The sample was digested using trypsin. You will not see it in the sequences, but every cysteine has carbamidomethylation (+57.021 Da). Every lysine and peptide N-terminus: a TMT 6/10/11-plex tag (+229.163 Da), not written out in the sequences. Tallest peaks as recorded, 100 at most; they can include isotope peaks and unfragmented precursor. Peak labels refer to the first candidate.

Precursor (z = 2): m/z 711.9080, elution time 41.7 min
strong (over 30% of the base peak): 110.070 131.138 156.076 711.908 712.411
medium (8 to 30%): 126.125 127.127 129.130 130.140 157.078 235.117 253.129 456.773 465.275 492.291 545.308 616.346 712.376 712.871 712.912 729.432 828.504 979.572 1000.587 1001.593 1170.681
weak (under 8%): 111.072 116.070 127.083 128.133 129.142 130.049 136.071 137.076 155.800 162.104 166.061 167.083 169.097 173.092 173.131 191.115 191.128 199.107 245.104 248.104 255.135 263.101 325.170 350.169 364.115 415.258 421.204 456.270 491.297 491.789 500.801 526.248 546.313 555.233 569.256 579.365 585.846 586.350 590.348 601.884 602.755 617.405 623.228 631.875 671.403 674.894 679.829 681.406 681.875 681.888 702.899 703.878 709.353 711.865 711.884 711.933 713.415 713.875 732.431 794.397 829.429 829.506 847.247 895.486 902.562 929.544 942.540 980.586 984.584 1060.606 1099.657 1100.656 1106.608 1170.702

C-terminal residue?
The residue is histidine (H).

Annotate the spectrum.
110.07: immonium H | 111.07: immonium H+i | 126.13: reporter ion | 127.13: reporter ion | 128.13: reporter ion | 129.13: reporter ion | 129.14: reporter ion | 130.14: reporter ion | 131.14: reporter ion | 156.08: y1 | 157.08: y1+i | 235.12: y2-H2O | 253.13: y2 | 545.31: b3 | 546.31: b3+i | 616.35: b4 | 702.90: prec-H2O(2+) | 711.91: prec(2+) | 712.41: prec(2+)+i | 712.91: prec(2+)+2i | 713.42: prec(2+)+3i | 729.43: b5 | 828.50: b6 | 829.51: b6+i | 929.54: b7 | 1000.59: b8 | 1001.59: b8+i | 1099.66: b9 | 1170.70: b10

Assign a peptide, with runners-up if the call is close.
TVDALVTAVAPH (0.99)